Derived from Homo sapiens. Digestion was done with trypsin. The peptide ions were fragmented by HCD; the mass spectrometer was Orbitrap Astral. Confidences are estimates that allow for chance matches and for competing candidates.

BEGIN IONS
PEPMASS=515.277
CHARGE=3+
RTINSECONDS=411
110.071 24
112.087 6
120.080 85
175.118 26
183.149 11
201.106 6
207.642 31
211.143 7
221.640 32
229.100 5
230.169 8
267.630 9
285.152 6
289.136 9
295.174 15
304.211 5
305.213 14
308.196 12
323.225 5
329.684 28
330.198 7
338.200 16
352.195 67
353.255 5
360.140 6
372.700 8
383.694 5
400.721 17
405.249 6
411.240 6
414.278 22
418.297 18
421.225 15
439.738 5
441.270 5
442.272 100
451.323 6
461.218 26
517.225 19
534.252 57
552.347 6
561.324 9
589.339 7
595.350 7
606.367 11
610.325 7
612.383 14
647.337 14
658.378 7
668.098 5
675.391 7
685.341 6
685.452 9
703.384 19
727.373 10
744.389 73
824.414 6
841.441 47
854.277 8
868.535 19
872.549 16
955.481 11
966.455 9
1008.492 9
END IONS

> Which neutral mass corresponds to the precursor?
In daltons, 1542.809, from (m/z − 1.00728) × 3.

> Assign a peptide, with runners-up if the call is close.
  [TMTpro]-HFNPPLPMMR	99%

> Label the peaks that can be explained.
175.12 y1 +R
534.25 y4 +PMM
267.63 y4^2+
647.34 y5 +L
744.39 y6 +P
372.70 y6^2+
841.44 y7 +P
421.23 y7^2+
955.48 y8 +N
442.27 b1 +[TMTpro]-H
221.64 b1^2+
589.34 b2 +F
295.17 b2^2+
703.38 b3 +N
352.20 b3^2+
400.72 b4^2+ +P
289.14 y2-NH3
517.23 y4-NH3
824.41 y7-NH3
414.28 a1
675.39 a3
183.15 int. PL-CO
201.11 int. PM-CO
211.14 int. PL
229.10 int. PM
308.20 int. PPL
360.14 int. PMM
405.25 int. PPLP
110.07 H immonium
112.09 R-NH3 immonium
120.08 F immonium
305.21 intact tag